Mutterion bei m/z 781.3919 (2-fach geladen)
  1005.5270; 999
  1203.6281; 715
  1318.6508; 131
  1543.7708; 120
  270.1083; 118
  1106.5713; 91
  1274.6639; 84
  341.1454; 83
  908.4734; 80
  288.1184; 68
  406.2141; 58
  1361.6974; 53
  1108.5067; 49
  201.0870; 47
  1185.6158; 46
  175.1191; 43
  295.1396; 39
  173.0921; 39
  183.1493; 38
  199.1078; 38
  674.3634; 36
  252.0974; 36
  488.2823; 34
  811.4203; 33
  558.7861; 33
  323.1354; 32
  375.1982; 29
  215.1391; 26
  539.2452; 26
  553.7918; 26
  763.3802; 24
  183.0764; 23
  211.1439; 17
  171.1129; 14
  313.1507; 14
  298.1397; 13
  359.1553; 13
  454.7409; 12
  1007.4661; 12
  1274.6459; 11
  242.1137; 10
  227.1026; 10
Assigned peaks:
- y1 +R, 175.1191
- y3 +AE, 375.1982
- y4 +L, 488.2823
- y5 +W, 674.3634
- y6 +H, 811.4203
- y7 +P, 908.4734
- y7(2+), 454.7409
- y8 +P, 1005.5270
- y9 +T, 1106.5713
- y9(2+), 553.7918
- y10 +P, 1203.6281
- y11 +A, 1274.6639
- y12 +S, 1361.6974
- b2 +EA, 201.0870
- b3 +S, 288.1184
- b4 +A, 359.1553
- y10-H2O, 1185.6158
- b2-H2O, 183.0764
- b3-H2O, 270.1083
- b4-H2O, 341.1454
- b6-H2O, 539.2452
- a2, 173.0921
- internal PT-CO, 171.1129
- internal PT, 199.1078
Putative peptide: EASAPTPPHWLAER
Confidence: 99%
Not ruled out: none
Modifications: none | Matched intensity: 80% | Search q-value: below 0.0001 | Taxon: Mus musculus

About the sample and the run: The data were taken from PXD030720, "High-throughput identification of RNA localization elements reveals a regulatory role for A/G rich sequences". The origin of the sample is Mus musculus. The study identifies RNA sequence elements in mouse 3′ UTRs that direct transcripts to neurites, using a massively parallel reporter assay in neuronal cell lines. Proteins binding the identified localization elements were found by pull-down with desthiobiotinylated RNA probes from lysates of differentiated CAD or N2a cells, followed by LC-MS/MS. Conditions of this sample: material: RNA pull-down eluate from differentiated neuronal cell lysate; extract: desthiobiotinylated RNA affinity purification. Proteins were digested with trypsin. Recorded on Q Exactive HF. Peaks come from MaxQuant's processed lists, in which most multiply charged fragments are given as 1+.